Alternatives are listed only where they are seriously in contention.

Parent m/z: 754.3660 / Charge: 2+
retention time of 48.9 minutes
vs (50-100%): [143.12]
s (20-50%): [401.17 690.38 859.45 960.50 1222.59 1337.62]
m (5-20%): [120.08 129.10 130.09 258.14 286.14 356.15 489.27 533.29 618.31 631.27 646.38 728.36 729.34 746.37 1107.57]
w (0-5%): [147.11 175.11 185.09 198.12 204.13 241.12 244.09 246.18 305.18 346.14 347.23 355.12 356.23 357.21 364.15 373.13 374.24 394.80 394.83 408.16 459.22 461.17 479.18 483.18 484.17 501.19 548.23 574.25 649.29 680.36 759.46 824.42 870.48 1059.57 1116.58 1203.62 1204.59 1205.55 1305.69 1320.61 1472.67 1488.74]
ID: (cam)-IDDFTIQEDQVK (80%); something unlisted (20%)
Annotated peaks: 120.08 (immonium F), 129.10 (y1-H2O+), 130.09 (y1-NH3+), 143.12 (a1+), 147.11 (y1+), 244.09 (internal DQ), 246.18 (y2+), 258.14 (a2+), 286.14 (b2+), 346.14 (internal DFT-H2O), 355.12 (internal QED-H2O), 356.23 (y3-H2O+), 357.21 (y3-NH3+), 364.15 (internal DFT), 373.13 (internal QED), 374.24 (y3+), 401.17 (b3+), 479.18 (internal DDFT), 489.27 (y4+), 501.19 (internal QEDQ), 548.23 (b4+), 618.31 (y5+), 631.27 (b5-H2O+), 649.29 (b5+), 728.36 (y6-H2O+), 729.34 (y6-NH3+), 746.37 (y6+), 859.45 (y7+), 960.50 (y8+), 1107.57 (y9+), 1222.59 (y10+), 1337.62 (y11+)

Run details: This sample is of Schistosoma mansoni origin. Sample conditions: material: esophageal fragment of adult worm; time: adult, 45 days after mouse infection. For digestion, trypsin was used. Instrument = Q Exactive HF.